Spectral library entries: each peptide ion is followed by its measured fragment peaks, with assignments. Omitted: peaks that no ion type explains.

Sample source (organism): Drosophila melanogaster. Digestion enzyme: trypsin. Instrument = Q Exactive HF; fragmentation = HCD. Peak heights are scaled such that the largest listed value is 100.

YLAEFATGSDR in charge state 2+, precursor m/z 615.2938
86.0972 13 immonium L/I
136.0761 58 immonium Y
157.1340 3 internal LA-CO
173.0921 4 internal AT
175.1191 13 y1
185.1290 5 internal LA
201.0873 4 internal AE
249.1604 79 a2
277.1554 37 b2
348.1932 13 b3
434.2033 12 y4
535.2490 23 y5
606.2854 38 y6
735.3488 4 y7-H2O
753.3552 49 y7
864.3894 7 y8-H2O
882.3986 33 y8
953.4352 100 y9
1066.5143 8 y10
Probability correct: 99%

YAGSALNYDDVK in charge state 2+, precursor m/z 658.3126
129.1026 8 y1-H2O
130.0864 4 y1-NH3
136.0759 100 immonium Y
147.1130 11 y1
198.0878 9 internal AGS-H2O
207.1132 76 a2
216.0990 4 internal AGS
228.1352 12 internal LN
235.1077 36 b2
246.1817 16 y2
278.1141 6 internal NY
292.1290 10 b3
361.2079 4 y3
394.1248 4 internal YDD
476.2378 10 y4
508.1666 7 internal NYDD
639.2949 19 y5
736.3215 7 y6-NH3
753.3458 36 y6
866.4259 33 y7
937.4641 22 y8
1024.5046 10 y9
1063.5189 8 y10-H2O
1081.5176 79 y10
1152.5608 26 y11
Probability correct: 99%